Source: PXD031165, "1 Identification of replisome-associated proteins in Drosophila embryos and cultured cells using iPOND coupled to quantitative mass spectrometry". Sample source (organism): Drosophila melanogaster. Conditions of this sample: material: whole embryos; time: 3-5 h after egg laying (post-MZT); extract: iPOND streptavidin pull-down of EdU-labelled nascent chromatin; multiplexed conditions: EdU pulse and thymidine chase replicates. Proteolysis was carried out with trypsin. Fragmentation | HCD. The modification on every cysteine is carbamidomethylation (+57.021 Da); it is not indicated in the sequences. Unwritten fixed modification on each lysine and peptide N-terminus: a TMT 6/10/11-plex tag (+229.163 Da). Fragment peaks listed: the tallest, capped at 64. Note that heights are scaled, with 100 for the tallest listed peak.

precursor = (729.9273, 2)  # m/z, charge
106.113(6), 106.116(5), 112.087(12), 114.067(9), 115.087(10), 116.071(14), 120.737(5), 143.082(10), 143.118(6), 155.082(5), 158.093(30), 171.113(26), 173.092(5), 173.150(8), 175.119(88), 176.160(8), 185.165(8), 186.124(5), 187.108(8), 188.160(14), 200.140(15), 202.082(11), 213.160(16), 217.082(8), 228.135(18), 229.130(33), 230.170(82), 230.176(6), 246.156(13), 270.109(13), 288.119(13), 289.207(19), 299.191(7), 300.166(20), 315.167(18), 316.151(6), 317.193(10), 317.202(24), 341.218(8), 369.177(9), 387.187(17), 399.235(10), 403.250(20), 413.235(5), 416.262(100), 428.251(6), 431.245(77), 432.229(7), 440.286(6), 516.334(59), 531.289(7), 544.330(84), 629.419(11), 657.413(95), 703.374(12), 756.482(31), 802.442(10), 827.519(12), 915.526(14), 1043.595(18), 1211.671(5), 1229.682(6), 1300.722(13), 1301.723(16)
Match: SNILVATDVAAR (confident, 99%)
Molecular formula: C60[13C]4H112N17[15N]O20 | Theoretical neutral mass: 1457.8405 Da | Error: -0.3 ppm | Bond coverage: 11 of 11 | Neutral mass: 1457.840 Da | Residues whose order the peaks leave open: none
Assigned peaks: 112.087 (imm(R-NH3)), 115.087 (internal AA-CO), 143.082 (internal AA), 143.118 (internal VA-CO), 155.082 (internal AT-H2O), 158.093 (y1-NH3), 171.113 (internal VA), 173.092 (internal AT), 175.119 (y1), 185.165 (internal LV-CO), 200.140 (internal NI-CO), 213.160 (internal LV), 217.082 (internal TD), 228.135 (internal NI), 229.130 (y2-NH3), 230.170 (cleaved tag), 246.156 (y2), 270.109 (internal ATD-H2O), 288.119 (internal ATD), 289.207 (a1), 300.166 (y3-NH3), 316.151 (internal TDV), 317.193 (y3), 317.202 (b1), 341.218 (internal NIL), 387.187 (internal VATD), 399.235 (y4-NH3), 403.250 (a2), 413.235 (b2-H2O), 416.262 (y4), 431.245 (b2), 440.286 (internal NILV), 516.334 (a3), 531.289 (y5), 544.330 (b3), 629.419 (a4), 657.413 (b4), 703.374 (y7), 756.482 (b5), 802.442 (y8), 827.519 (b6), 915.526 (y9), 1043.595 (b8)